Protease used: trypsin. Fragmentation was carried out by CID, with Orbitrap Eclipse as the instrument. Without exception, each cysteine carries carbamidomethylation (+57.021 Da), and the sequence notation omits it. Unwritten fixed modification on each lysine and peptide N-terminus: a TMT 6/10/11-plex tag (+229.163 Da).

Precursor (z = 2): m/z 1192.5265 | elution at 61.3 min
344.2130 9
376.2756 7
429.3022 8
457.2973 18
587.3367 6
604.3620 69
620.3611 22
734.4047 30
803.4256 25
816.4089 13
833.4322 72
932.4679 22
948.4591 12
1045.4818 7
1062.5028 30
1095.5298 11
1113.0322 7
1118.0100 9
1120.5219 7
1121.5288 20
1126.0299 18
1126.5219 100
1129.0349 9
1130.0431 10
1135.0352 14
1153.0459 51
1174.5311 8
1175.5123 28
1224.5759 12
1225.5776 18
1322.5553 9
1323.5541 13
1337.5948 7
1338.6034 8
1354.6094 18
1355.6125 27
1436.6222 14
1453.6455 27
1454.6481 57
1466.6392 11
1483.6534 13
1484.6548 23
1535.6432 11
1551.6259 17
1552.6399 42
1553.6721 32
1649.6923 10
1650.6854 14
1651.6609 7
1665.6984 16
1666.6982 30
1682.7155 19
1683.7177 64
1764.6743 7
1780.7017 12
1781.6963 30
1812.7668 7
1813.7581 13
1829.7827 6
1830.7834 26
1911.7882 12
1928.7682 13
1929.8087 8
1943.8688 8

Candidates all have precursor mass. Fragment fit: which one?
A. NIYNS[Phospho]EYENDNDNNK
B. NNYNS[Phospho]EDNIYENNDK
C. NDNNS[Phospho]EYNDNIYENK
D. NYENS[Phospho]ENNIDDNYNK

NIYNS[Phospho]EYENDNDNNK, option A. Matches among the b and y ions: 14 for A, 3 for B, 2 for C and 2 for D.

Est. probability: 0.99
Peak labels:
344.2130 b1+
376.2756 y1+
429.3022 a2+
457.2973 b2+
587.3367 y3-NH3+
604.3620 y3+
620.3611 b3+
734.4047 b4+
803.4256 b5-H3PO4+
816.4089 y5-NH3+
833.4322 y5+
932.4679 b6-H3PO4+
948.4591 y6+
1045.4818 y7-NH3+
1062.5028 y7+
1095.5298 b7-H3PO4+
1224.5759 b8-H3PO4+
1225.5776 b8-H3PO4+ M+1
1322.5553 b8+
1323.5541 b8+ M+1
1354.6094 y9+
1355.6125 y9+ M+1
1453.6455 b10-H3PO4+
1483.6534 y10+
1484.6548 y10+ M+1
1551.6259 b10+
1682.7155 b12-H3PO4+
1780.7017 b12+
1829.7827 y13-H3PO4+